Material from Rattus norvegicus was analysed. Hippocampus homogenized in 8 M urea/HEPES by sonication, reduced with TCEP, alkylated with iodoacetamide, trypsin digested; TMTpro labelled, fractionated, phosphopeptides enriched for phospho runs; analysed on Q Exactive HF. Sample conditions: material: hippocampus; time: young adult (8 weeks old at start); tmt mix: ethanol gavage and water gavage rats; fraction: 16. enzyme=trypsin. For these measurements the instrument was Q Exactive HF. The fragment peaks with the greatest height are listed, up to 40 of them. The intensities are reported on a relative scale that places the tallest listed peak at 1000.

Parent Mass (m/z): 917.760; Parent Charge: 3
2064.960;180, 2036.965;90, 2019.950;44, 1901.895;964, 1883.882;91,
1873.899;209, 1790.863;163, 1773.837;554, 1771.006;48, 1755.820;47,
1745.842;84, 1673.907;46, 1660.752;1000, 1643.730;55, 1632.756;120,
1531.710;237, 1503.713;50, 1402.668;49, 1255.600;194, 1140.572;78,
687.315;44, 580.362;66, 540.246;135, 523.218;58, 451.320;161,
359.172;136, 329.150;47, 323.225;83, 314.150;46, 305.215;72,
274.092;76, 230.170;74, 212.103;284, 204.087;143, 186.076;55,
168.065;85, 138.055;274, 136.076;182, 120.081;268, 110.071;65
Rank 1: [TMTpro]-TNPHRDDDFEELQYFPNFY
Conf.: 0.99
Theoretical neutral mass: 2750.2574 Da
Intensity explained: 80%
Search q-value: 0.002
Protein match: Secretogranin-3 (Scg3, P47868)
Order not shown by the fragments: T1-D7, P16-N17, F18-Y19
Fragment matches: [(110.071, "Imm-H"), (120.081, "Imm-F"), (136.076, "Imm-Y"), (212.103, "internal-NP"), (305.215, "whole tag"), (329.150, "y(2)"), (359.172, "internal-FPN"), (523.218, "y(4)-NH3"), (540.246, "y(4)"), (687.315, "y(5)"), (1140.572, "b(7)"), (1255.600, "b(8)"), (1402.668, "b(9)"), (1503.713, "a(10)"), (1531.710, "b(10)"), (1632.756, "a(11)"), (1643.730, "b(11)-NH3"), (1660.752, "b(11)"), (1745.842, "a(12)"), (1755.820, "b(12)-H2O"), (1773.837, "b(12)"), (1873.899, "a(13)"), (1883.882, "b(13)-H2O"), (1901.895, "b(13)"), (2036.965, "a(14)"), (2064.960, "b(14)")]